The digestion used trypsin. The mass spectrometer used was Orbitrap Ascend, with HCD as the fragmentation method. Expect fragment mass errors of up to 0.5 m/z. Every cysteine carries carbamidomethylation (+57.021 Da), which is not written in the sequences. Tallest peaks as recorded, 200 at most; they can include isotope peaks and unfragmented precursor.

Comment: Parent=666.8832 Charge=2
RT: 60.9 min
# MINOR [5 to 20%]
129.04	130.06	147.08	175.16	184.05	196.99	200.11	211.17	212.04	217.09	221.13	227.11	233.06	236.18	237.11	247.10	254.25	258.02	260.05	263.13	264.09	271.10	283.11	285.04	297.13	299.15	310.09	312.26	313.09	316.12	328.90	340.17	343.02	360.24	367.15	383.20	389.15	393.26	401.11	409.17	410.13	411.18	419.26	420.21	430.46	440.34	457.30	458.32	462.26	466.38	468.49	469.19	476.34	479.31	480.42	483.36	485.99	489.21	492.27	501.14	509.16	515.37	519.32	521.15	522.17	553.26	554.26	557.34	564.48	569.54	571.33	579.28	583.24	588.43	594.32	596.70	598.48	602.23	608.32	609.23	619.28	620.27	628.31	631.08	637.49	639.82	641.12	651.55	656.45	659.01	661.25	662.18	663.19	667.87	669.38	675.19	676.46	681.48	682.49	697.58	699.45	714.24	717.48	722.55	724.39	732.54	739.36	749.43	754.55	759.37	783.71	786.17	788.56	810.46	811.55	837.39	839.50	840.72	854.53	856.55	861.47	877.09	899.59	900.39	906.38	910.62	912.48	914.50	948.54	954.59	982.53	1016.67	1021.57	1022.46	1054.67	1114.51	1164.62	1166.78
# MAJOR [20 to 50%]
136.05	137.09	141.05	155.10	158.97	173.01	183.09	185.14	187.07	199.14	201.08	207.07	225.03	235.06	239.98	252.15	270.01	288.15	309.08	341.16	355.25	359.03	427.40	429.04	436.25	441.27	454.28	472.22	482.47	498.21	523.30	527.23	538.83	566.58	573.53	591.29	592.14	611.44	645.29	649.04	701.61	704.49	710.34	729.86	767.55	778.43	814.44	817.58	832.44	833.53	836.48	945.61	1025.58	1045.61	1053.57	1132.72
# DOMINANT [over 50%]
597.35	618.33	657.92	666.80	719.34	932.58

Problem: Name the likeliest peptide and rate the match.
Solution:
1. EASIDILHSIVK[Label:13C(6)15N(2)] [very high, 99%]

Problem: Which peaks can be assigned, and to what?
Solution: 155.10 [y1] | 254.25 [y2] | 454.28 [y4] | 591.29 [y5] | 704.49 [y6] | 817.58 [y7] | 932.58 [y8] | 1045.61 [y9] | 523.30 [y9 2+] | 1132.72 [y10] | 201.08 [b2] | 288.15 [b3] | 183.09 [b2-H2O] | 383.20 [b4-H2O] | 498.21 [b5-H2O] | 724.39 [b7-H2O] | 861.47 [b8-H2O] | 173.01 [a2] | 657.92 [precursor-H2O 2+]

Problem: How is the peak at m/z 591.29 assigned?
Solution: mz=591.29; ion=y5; description=the last 5 residues (HSIVK), charge 1+

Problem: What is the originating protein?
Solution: 26S proteasome non-ATPase regulatory subunit 11 (PSMD11, O00231), residues 21 to 32.

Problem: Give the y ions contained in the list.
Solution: y1, y2, y4, y5, y6, y7, y8, y9 and y10.